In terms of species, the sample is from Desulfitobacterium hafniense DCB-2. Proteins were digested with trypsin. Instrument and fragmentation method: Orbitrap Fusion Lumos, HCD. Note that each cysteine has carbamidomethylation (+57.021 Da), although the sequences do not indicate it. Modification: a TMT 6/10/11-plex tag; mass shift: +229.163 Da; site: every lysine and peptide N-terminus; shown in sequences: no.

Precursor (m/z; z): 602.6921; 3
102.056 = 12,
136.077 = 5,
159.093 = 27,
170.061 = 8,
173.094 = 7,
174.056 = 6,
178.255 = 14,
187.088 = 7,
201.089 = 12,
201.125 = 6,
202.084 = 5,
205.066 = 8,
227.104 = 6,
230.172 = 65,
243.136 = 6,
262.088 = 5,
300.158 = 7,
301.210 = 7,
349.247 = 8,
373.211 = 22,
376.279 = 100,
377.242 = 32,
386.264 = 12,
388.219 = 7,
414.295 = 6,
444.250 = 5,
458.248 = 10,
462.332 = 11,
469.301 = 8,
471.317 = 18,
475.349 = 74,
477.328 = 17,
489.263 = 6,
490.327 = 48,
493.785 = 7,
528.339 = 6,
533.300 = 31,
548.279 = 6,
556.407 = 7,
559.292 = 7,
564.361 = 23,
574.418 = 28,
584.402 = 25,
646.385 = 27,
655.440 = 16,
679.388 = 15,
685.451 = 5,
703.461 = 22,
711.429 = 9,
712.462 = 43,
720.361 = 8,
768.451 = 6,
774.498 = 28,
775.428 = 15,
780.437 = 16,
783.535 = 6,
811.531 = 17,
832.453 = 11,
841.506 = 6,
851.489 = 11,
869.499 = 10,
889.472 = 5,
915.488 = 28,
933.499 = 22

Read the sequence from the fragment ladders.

Precursor m/z 602.6921, charge 3+, neutral mass 1805.054 Da.

y ladder as read from the C-terminus, with water plus a proton (19.018) as the base:
y1 376.279: +357.261 = K(+229.16)
y2 475.349: +99.070 = V
y3 574.418: +99.069 = V
y4 703.461: +129.043 = E
y5 774.498: +71.037 = A
Interval from the last y ion to the full peptide (MH+): 1031.56 = a stretch that the mass alone does not identify

In the b series, reading runs from the N-terminus and begins at a proton (1.007):
b ion 386.264: +385.257 = a gap, perhaps R, or G + V, after taking off the terminal +229.16
b ion 533.300: +147.036 = M(+15.99)
b ion 646.385: +113.085 = L/I
b ion 775.428: +129.043 = E
b ion 832.453: +57.025 = G
b ion 933.499: +101.046 = T

The complement of y 774.498 lies 99.07 from b 933.499: V

So far the sequence reads [385.257 Da]M(ox)LEGTVAEVVK, with masses in place of the unread parts. L stands for leucine or isoleucine, which have the same mass.

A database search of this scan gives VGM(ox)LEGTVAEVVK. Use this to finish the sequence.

The gap of 385.257 is (tmt)-VG, calculated 385.253.
Total: 1805.037 Da calculated, 1805.054 Da from the precursor.

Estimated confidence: confident, 99%
Ions assigned:
m/z 376.28: y1
m/z 475.35: y2
m/z 574.42: y3
m/z 703.46: y4
m/z 774.50: y5
m/z 386.26: b2
m/z 533.30: b3
m/z 646.39: b4
m/z 775.43: b5
m/z 832.45: b6
m/z 933.50: b7
m/z 556.41: y3-H2O
m/z 685.45: y4-H2O
m/z 469.30: b3-CH4SO
m/z 711.43: b5-CH4SO
m/z 768.45: b6-CH4SO
m/z 869.50: b7-CH4SO
m/z 915.49: b7-H2O
m/z 300.16: int(LEG)
m/z 102.06: immonium E
m/z 230.17: intact tag